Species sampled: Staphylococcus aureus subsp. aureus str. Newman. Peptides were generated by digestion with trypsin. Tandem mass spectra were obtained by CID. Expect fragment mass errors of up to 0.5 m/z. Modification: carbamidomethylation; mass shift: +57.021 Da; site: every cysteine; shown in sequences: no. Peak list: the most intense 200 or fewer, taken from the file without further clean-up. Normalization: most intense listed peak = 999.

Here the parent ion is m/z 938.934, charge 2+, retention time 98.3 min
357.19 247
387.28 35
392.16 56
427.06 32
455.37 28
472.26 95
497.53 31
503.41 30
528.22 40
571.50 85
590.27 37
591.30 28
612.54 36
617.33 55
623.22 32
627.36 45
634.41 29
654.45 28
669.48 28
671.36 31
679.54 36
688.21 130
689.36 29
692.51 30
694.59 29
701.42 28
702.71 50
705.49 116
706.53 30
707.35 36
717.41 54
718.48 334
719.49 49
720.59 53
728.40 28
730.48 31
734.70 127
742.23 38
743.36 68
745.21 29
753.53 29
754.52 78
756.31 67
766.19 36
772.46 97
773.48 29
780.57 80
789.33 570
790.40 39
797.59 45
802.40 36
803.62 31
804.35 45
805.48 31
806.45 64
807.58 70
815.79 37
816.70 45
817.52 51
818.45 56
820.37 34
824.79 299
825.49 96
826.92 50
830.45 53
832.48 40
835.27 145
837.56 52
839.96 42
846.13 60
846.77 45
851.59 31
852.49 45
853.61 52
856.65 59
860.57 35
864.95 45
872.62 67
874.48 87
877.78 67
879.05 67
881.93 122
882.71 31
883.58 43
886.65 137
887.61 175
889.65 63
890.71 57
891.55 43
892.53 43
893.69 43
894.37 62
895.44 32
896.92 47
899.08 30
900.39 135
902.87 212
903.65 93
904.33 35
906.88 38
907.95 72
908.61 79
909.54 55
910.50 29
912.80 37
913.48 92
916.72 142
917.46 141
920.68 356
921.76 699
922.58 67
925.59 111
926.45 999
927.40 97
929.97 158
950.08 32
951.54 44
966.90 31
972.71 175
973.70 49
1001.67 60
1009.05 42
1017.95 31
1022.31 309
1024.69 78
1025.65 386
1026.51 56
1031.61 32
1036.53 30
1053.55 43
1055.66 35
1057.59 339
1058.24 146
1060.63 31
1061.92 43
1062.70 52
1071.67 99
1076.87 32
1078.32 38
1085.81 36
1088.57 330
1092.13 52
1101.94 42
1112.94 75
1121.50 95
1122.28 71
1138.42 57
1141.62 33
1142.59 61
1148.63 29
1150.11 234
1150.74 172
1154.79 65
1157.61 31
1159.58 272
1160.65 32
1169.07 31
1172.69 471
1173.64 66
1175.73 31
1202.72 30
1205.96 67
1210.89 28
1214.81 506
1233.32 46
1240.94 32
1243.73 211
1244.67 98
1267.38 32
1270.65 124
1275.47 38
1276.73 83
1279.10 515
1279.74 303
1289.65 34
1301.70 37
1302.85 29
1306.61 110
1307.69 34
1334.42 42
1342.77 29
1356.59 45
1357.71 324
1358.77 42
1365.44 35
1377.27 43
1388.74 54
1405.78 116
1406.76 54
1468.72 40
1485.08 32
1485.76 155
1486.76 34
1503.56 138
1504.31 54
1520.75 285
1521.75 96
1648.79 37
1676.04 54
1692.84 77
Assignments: 926.45 [y8], 789.33 [y7], 1172.69 [y10], 1025.65 [y9], 718.48 [y6], 1088.57 [b9], 1357.71 [y12], 1520.75 [b13], 1159.58 [b10], 357.19 [y3], 1243.73 [y11], 929.97 [p-H2O 2+], 1485.76 [y13], 835.27 [b7-NH3], 688.21 [b6-NH3], 881.93 [y15 2+], 705.49 [b6], 1405.78 [b12], 1306.61 [b11], 1244.67 [y11 isotope], 927.40 [y8 isotope], 772.46 [y7-NH3], 1521.75 [b13 isotope], 472.26 [y4], 571.50 [y5 or b10-H2O 2+], 1692.84 [b15], 1173.64 [y10 isotope], 1142.59 [b10-NH3], 1026.51 [y9 isotope], 392.16 [b3], 617.33 [b5-NH3], 1406.76 [b12 isotope], 719.49 [y6 isotope], 852.49 [b7], 951.54 [b8], 1358.77 [y12 isotope], 1468.72 [y13-NH3], 790.40 [y7 isotope], 1648.79 [y14], 1307.69 [b11 isotope], 1289.65 [b11-NH3], 1486.76 [y13 isotope], 1141.62 [b10-H2O], 1160.65 [b10 isotope], 706.53 [b6 isotope], 634.41 [b5], 689.36 [b6-NH3 isotope], 773.48 [y7-NH3 isotope]
Possible peptides:
1. NNYQNAFVHAFVDGDR[Label:13C(6)15N(4)] [confident, 99%]
Calculated mass: 1875.8528 Da
Bond coverage: 14 of 15
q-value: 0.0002
Stretches of unproven order: G14-D15